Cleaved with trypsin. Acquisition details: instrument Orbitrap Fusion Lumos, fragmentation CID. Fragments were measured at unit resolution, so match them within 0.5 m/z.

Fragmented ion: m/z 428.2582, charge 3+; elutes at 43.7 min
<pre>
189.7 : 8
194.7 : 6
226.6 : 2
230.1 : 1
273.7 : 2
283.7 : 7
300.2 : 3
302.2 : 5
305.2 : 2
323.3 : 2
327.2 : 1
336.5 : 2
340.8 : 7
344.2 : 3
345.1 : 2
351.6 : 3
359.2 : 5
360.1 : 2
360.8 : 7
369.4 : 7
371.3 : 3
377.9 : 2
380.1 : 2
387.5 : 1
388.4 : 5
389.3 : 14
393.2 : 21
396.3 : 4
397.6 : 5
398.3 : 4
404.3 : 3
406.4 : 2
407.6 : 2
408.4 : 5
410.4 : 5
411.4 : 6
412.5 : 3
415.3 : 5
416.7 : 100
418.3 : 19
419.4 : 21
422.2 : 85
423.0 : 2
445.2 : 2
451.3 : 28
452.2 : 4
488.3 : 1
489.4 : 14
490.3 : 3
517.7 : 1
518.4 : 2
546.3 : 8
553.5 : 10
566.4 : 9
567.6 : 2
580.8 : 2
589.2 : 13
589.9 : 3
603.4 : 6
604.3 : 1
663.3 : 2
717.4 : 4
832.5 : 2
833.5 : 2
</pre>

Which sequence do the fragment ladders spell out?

For the precursor at m/z 428.2582 in charge state 3+, the neutral mass is 1281.753 Da.

b series, N-terminal end first, starting from the mass of a proton (1.007):
b1 418.3: +417.3 = L/I with the terminal +304.21
b2 489.4: +71.1 = A
b3 546.3: +56.9 = G
b4 603.4: +57.1 = G
b5 717.4: +114.0 = N
b6 832.5: +115.1 = D
From the last b ion up to MH+ less water: 432.2 = K(+304.21)

It matches (tmtpro)-IAGGNDK(tmtpro), which is 1281.754 Da by calculation. The steps do not tell L from I, so the letters chosen there are not shown by the ladders.

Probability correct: 0.99
Marked peaks: y2++ (283.7) | b4++ (302.2) | b5++ (359.2) | y4++ (369.4) | b6++ (416.7) | b1 (418.3) | precursor-H2O+++ (422.2) | y1 (451.3) | y1 isotope (452.2) | b2 (489.4) | b2 isotope (490.3) | a3 (518.4) | b3 (546.3) | y2 (566.4) | y2 isotope (567.6) | b4 (603.4) | b4 isotope (604.3) | b5 (717.4) | b6 (832.5)